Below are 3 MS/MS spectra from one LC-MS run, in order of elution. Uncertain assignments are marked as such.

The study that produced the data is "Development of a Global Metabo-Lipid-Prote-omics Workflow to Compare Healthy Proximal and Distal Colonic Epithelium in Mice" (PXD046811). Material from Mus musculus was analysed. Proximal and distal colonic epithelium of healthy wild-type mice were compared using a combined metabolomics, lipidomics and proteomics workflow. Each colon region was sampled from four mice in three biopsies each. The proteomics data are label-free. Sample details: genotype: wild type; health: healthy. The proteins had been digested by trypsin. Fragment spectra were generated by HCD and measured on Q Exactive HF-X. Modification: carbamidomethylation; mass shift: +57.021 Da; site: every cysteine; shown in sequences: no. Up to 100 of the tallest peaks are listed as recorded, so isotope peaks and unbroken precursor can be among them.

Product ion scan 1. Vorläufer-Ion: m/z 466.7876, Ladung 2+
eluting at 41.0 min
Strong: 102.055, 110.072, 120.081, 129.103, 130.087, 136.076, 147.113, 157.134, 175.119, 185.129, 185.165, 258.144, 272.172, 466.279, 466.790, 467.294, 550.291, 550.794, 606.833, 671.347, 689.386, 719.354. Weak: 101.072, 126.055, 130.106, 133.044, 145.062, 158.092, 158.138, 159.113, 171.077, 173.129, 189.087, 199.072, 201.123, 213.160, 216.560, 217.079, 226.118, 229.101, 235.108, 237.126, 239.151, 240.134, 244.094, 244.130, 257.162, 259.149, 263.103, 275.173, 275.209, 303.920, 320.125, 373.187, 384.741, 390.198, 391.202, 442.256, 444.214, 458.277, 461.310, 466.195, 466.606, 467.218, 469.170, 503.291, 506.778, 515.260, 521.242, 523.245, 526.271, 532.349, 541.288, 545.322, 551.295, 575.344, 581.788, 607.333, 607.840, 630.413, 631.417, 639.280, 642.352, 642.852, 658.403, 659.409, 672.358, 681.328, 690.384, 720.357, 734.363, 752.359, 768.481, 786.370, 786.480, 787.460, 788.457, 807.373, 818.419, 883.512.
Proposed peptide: none found

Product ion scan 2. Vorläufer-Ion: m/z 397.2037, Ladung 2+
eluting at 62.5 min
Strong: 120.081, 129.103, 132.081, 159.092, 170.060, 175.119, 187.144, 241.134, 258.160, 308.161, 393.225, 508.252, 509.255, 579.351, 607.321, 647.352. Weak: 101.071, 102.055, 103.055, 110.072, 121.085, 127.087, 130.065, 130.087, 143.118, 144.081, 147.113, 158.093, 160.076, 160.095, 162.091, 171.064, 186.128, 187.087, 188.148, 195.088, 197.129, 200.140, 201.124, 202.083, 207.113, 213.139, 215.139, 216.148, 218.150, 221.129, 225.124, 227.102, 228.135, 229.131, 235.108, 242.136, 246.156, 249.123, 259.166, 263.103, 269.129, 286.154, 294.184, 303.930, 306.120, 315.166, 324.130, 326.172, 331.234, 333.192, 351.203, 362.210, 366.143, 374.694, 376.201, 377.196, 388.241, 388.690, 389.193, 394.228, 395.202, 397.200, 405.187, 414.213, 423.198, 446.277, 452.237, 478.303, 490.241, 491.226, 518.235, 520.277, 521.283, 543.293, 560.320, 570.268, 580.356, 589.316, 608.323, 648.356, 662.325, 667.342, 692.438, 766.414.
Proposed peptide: no peptide assigned

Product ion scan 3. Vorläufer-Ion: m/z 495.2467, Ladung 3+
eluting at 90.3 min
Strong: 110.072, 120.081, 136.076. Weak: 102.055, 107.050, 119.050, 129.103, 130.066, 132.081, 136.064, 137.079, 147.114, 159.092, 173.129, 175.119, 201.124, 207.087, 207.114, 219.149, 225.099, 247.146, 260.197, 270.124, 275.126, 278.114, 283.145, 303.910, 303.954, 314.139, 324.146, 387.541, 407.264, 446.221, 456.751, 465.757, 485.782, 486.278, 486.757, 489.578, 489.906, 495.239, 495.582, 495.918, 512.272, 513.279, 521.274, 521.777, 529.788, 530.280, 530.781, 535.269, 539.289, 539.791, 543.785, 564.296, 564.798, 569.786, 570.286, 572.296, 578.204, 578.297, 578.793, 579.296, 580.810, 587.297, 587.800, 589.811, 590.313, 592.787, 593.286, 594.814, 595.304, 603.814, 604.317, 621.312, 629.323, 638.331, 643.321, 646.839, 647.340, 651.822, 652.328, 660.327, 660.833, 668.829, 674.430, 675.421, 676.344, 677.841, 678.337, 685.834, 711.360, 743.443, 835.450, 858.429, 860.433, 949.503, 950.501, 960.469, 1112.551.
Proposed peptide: no peptide assigned